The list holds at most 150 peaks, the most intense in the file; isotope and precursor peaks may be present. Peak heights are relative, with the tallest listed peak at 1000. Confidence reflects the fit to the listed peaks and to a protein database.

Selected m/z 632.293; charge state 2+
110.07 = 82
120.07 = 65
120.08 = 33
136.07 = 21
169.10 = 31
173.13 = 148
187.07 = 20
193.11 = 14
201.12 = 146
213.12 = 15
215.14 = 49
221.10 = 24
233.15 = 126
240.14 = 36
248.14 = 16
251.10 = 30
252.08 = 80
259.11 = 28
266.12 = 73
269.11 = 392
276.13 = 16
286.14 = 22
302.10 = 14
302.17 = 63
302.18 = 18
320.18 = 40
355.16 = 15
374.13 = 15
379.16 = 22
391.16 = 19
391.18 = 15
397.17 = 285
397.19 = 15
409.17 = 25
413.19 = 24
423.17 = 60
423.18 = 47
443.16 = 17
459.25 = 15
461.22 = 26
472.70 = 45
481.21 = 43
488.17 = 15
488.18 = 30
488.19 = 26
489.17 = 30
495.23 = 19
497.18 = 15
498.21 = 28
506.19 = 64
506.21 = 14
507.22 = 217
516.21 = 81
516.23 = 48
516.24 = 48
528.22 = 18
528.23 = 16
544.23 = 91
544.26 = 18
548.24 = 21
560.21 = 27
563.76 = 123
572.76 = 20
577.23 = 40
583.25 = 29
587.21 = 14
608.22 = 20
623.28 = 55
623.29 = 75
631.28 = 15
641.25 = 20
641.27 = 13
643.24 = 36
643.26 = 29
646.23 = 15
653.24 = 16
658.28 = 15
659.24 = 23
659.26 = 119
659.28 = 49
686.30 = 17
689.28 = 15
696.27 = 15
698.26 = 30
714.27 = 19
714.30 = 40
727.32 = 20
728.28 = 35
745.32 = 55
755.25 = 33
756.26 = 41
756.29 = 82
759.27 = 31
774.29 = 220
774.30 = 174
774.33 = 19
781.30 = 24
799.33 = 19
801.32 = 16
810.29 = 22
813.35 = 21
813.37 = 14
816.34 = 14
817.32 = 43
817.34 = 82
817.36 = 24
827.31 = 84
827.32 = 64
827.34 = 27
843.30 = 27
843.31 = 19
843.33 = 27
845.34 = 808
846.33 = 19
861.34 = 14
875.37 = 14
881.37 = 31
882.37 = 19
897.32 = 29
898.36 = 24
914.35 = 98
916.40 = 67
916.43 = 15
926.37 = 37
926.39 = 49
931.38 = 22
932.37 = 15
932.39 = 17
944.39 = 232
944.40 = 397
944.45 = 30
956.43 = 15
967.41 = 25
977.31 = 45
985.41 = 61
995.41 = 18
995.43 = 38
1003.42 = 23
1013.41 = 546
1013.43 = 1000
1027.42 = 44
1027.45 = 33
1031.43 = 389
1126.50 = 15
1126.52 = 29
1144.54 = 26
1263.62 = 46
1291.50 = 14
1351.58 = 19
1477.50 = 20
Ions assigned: 120.07 is y1, 233.15 is y2, 320.18 is y3, 995.43 is y9, 269.11 is b2, 397.17 is b3, 544.23 is b4, 659.26 is b5, 774.29 is b6, 845.34 is b7, 423.17 is b7 2+, 944.39 is b8, 472.70 is b8 2+, 1031.43 is b9, 516.21 is b9 2+, 1144.54 is b10, 572.76 is b10 2+, 215.14 is y2-H2O, 302.17 is y3-H2O, 251.10 is b2-H2O, 379.16 is b3-H2O, 641.25 is b5-H2O, 756.26 is b6-H2O, 827.31 is b7-H2O, 926.39 is b8-H2O, 1013.41 is b9-H2O, 507.22 is b9-H2O 2+, 1126.52 is b10-H2O, 563.76 is b10-H2O 2+, 516.24 is a4, 817.34 is a7, 916.40 is a8, 1003.42 is a9, 623.28 is p-H2O 2+, 173.13 is int(SI-CO), 187.07 is int(DA), 201.12 is int(SI), 248.14 is int(QF-CO), 266.12 is int(HQ), 276.13 is int(QF), 286.14 is int(DAV), 302.10 is int(DDA), 391.16 is int(QFD), 413.19 is int(HQF), 506.19 is int(QFDD), 528.22 is int(HQFD), 110.07 is imm(H), 120.08 is imm(F), 846.33 is b7 isotope
Putative IDs:
1. MHQFDDAVSIT [firm]
Molecular formula: C54H82N14O19S
Calculated mass: 1262.5601 Da
Intensity explained: 55%
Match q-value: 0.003
Protein match: Calcium-transporting ATPase type 2C member 1 (ATP2C1, P98194)
Residues: 97-107
Protein's organism: Homo sapiens
Measured neutral mass: 1262.571 Da
Residues the ladder does not order: M1-H2

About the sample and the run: Organism: Homo sapiens. Sample details: run type: fraction series; strain: IHW09061; material: HLA-homozygous B lymphoblastoid cells; medium: RPMI with 15% fetal bovine serum and sodium pyruvate; extract: HLA-DQ-bound peptides (SPVL3 antibody affinity eluate); fraction: RP-HPLC fraction 20. Protease treatment was omitted before the peptides were measured. The instrument in this experiment was TripleTOF 5600.